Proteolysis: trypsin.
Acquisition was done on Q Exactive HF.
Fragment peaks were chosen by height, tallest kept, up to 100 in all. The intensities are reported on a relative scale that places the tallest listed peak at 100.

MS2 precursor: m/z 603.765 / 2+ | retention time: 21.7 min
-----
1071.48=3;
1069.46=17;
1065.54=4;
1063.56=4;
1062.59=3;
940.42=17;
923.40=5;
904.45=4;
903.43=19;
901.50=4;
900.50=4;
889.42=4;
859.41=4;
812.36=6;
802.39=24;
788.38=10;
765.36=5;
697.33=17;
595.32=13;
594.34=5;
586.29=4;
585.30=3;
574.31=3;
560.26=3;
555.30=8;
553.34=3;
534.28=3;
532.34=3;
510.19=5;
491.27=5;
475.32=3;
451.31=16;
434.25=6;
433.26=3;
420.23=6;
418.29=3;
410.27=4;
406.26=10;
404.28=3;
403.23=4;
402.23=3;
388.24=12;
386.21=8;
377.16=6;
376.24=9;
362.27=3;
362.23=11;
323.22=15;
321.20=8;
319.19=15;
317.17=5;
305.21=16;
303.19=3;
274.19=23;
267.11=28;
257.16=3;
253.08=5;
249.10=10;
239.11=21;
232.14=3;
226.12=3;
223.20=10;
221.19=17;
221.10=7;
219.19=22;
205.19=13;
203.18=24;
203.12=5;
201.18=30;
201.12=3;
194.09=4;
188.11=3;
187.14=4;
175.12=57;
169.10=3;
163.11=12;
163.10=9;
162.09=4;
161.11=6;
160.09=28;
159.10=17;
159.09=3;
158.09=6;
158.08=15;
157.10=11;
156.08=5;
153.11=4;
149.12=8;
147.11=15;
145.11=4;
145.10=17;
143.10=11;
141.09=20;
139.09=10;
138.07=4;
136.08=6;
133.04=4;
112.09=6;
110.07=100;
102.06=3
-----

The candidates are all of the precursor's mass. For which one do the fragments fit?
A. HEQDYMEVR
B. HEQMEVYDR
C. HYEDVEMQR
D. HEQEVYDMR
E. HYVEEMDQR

Pick A, HEQDYMEVR.

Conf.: near certain
Ion assignments:
175.12: y1
274.19: y2
403.23: y3
534.28: y4
697.33: y5
812.36: y6
940.42: y7
1069.46: y8
267.11: b2
510.19: b4
158.09: y1-NH3
257.16: y2-NH3
923.40: y7-NH3
249.10: b2-H2O
377.16: b3-H2O
239.11: a2
102.06: imm E
110.07: imm H
112.09: imm R-NH3
136.08: imm Y